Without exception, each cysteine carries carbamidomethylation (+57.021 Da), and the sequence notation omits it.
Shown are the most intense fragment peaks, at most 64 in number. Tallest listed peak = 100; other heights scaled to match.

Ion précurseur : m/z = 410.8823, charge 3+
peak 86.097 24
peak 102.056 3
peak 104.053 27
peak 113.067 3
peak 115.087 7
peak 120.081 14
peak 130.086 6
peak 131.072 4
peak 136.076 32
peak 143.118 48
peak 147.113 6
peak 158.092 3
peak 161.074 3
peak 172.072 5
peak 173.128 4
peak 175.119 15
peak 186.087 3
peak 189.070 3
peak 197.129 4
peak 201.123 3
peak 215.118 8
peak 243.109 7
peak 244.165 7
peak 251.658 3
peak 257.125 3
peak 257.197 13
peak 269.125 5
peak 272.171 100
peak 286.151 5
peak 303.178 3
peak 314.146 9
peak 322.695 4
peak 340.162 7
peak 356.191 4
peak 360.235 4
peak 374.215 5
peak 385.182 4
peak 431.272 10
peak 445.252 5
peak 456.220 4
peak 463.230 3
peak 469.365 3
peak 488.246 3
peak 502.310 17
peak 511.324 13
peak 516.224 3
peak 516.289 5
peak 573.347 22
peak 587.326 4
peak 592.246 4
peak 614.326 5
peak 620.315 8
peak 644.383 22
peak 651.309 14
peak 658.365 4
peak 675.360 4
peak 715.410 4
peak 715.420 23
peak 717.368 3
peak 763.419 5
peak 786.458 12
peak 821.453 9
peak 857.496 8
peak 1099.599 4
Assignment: MGGGAAAAAAAAGRK [0.99]
Mods: none
Calculated monoisotopic mass: 1229.6299 Da
Mass error: -3.9 ppm
Neutral mass: 1229.625 Da
Stretches of unproven order: G3-A5, G13-R14
Assigned peaks:
104.053  Imm-M
130.086  y1-NH3
147.113  y1
161.074  a2
172.072  int GGG
186.087  int GGA
189.070  b2
243.109  int GGGA
251.658  y5++
257.125  int GGAA
322.695  y7++
360.235  y3
431.272  y4
502.310  y5
516.224  b7
573.347  y6
644.383  y7
715.420  y8
786.458  y9
857.496  y10
1099.599  y14

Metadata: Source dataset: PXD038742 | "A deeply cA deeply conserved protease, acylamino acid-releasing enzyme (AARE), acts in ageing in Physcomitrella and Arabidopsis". The study examines the role of acylamino acid-releasing enzymes (AARE), proteases acting on oxidized proteins, in plant ageing in the moss Physcomitrella and in Arabidopsis. Proteomics here covers immunoprecipitations of Citrine-tagged PpAARE isoforms from Physcomitrella protonema to identify the tagged protein and its interaction partners, including other AARE isoforms. The sample: organism: Physcomitrella patens. The digestion used trypsin. Data acquired on Q Exactive.